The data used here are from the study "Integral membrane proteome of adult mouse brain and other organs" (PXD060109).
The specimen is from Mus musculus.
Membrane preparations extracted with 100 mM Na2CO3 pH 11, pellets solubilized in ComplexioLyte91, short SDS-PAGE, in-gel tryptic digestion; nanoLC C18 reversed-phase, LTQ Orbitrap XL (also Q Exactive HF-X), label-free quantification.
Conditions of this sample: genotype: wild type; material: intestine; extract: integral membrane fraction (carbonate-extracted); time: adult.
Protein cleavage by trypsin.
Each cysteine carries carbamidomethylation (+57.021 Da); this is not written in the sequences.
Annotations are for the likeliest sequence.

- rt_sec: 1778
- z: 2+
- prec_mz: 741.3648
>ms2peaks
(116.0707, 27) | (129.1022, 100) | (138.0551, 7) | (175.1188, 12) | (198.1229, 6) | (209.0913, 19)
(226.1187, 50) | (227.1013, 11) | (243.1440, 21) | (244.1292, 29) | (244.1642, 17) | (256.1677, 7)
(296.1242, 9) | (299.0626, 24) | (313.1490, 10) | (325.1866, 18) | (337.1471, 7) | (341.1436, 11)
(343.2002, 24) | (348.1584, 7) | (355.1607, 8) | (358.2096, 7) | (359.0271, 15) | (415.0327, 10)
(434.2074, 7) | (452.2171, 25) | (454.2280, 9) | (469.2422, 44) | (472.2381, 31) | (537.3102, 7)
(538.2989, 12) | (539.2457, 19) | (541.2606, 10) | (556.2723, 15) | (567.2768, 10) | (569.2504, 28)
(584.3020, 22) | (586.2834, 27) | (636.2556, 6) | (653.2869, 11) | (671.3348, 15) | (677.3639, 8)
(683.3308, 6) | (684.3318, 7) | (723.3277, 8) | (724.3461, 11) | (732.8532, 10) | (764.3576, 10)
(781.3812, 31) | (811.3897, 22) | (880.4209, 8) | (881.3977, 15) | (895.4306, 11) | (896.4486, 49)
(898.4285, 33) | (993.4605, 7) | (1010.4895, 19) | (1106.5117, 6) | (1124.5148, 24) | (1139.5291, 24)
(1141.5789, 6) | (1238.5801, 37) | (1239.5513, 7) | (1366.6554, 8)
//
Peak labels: y1 +P at 116.0707; y2 +K at 244.1642; y3 +N at 358.2096; y5 +PE at 584.3020; y6 +S at 671.3348; y8 +PQ at 896.4486; y9 +N at 1010.4895; y10 +E at 1139.5291; b2 +DK at 244.1292; b3 +V at 343.2002; b4 +E at 472.2381; b5 +N at 586.2834; b6 +P at 683.3308; b7 +Q at 811.3897; b8 +S at 898.4285; b10 +PE at 1124.5148; b11 +N at 1238.5801; b12 +K at 1366.6554; y4-H2O at 469.2422; y5-NH3 at 567.2768; y7-H2O at 781.3812; y9-NH3 at 993.4605; b2-H2O at 226.1187; b2-NH3 at 227.1013; b3-H2O at 325.1866; b4-H2O at 454.2280; b5-NH3 at 569.2504; b8-H2O at 880.4209; b8-NH3 at 881.3977; b10-H2O at 1106.5117; precursor-NH3 2+ at 732.8532; NK internal at 243.1440; PQS internal at 313.1490; ENP internal at 341.1436; PQSPE internal at 539.2457; PQSPEN internal at 653.2869
Top candidate: DKVENPQSPENKP
ID confidence: confident, 99%
Mass error: -0.5 ppm
Matched intensity: 66%
Cleavages seen: 10 of 12
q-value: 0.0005
Cleavage: one end was not made by the enzyme
Order taken from the database: D1-K2, P9-E10